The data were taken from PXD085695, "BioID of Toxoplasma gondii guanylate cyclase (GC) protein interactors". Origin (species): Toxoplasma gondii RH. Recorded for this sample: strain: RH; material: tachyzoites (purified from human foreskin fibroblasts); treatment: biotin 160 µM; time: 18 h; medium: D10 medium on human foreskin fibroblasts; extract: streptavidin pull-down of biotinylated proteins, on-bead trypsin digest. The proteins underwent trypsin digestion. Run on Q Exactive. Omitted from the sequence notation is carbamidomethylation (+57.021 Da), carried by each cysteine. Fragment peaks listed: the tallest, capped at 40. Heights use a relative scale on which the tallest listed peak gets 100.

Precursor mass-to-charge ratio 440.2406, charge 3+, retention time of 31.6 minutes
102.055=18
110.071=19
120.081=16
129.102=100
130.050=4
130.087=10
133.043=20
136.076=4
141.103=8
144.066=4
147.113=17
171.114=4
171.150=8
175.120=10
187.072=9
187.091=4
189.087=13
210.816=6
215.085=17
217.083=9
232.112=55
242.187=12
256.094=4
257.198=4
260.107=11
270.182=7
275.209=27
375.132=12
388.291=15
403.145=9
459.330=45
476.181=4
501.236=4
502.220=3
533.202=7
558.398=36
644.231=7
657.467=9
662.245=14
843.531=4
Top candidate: CVDTGEVVAIKK
Confidence in the match: 99%
Modified residues: only the fixed ones | Elemental formula: C56H99N15O19S | Calculated monoisotopic mass: 1317.6962 Da | Precursor error: +2.8 ppm | Backbone bonds with an ion: 10 of 11 | From protein: CMGC kinase, GSK family TgPK3 (BN1205_081010, B9Q1F6) | Protein positions: 66-77 | Organism: Toxoplasma gondii | Precursor neutral mass: 1317.700 Da | Order taken from the database: C1-V2
Annotated peaks:
102.055=18 = imm E
110.071=19 = ?
120.081=16 = ?
129.102=100 = y1-H2O
130.050=4 = ?
130.087=10 = y1-NH3
133.043=20 = a1
136.076=4 = ?
141.103=8 = ?
144.066=4 = ?
147.113=17 = y1
171.114=4 = internal VA
171.150=8 = ?
175.120=10 = ?
187.072=9 = internal GE
187.091=4 = ?
189.087=13 = internal DT-CO
210.816=6 = ?
215.085=17 = ?
217.083=9 = internal DT
232.112=55 = a2
242.187=12 = internal IK
256.094=4 = ?
257.198=4 = y2-H2O
260.107=11 = b2
270.182=7 = internal VVA
275.209=27 = y2
375.132=12 = b3
388.291=15 = y3
403.145=9 = internal DTGE
459.330=45 = y4
476.181=4 = b4
501.236=4 = ?
502.220=3 = ?
533.202=7 = b5
558.398=36 = y5
644.231=7 = b6-H2O
657.467=9 = y6
662.245=14 = b6
843.531=4 = y8